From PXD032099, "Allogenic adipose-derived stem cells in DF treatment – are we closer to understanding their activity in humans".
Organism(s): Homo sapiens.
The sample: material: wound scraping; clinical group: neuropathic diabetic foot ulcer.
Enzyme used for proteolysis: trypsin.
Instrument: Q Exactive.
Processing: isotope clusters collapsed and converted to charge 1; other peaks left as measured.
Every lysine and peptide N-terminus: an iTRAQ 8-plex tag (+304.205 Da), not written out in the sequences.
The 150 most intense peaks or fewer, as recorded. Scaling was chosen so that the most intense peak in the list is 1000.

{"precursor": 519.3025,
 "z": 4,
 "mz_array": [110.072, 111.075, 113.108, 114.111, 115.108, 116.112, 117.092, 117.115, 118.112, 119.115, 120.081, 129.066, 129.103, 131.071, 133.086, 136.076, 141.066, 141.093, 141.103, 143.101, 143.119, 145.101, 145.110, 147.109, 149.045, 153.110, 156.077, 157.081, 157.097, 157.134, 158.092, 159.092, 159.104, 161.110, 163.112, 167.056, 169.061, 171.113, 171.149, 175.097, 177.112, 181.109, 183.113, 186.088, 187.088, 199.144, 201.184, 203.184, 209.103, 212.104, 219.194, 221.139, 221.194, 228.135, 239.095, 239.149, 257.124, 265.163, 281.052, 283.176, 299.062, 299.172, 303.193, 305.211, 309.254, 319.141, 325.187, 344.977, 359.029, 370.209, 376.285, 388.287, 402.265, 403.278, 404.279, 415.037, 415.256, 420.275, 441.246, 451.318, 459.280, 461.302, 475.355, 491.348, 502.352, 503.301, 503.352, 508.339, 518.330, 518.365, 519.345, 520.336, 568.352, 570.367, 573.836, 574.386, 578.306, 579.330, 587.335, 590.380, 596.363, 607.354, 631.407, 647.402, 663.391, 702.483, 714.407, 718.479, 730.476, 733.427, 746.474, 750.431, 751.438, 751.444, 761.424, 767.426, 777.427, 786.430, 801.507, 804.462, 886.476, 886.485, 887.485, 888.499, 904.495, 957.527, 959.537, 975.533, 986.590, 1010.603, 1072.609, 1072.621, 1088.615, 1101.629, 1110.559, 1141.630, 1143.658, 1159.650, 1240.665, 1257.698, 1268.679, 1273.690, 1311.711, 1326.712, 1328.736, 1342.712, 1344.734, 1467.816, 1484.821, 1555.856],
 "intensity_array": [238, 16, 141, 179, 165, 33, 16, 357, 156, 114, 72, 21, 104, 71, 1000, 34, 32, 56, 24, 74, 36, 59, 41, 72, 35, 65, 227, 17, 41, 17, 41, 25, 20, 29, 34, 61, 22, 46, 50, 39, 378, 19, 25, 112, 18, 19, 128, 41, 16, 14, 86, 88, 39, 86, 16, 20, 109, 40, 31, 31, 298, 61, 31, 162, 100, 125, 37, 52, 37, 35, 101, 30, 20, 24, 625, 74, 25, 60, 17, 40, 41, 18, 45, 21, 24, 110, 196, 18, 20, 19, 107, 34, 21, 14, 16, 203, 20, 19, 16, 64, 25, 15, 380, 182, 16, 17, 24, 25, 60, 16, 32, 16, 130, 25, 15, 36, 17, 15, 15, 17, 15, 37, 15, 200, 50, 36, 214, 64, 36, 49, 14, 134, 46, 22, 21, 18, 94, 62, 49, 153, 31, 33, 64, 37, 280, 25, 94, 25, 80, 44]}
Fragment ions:
156.077	y(1) +H
319.141	y(2) +Y
751.438	y(3) +K
904.495	y(4) +H(+15.99)
975.533	y(5) +A
1088.615	y(6) +L
1159.650	y(7) +A
1273.690	y(8) +N
1344.734	y(9) +A
786.430	y(12)++ +AGV
404.279	b(1) +V
503.352	b(2) +V
574.386	b(3) +A
631.407	b(4) +G
730.476	b(5) +V
801.507	b(6) +A
986.590	b(8) +NA
733.427	y(3)-H2O
886.485	y(4)-H2O
376.285	a(1)
475.355	a(2)
702.483	a(5)
228.135	VAG internal
257.124	ANA internal
299.172	NAL internal
370.209	ANAL internal
110.072	H immonium
136.076	Y immonium
305.211	cleaved tag
113.108	tag reporter
114.111	tag reporter
115.108	tag reporter
116.112	tag reporter
117.115	tag reporter
118.112	tag reporter
119.115	tag reporter
111.075	H immonium isotope
157.081	y(1) isotope
887.485	y(4)-H2O isotope
Possible sequences:
1. VVAGVANALAH(+15.99)KYH | medium
Measured neutral mass: 2073.181 Da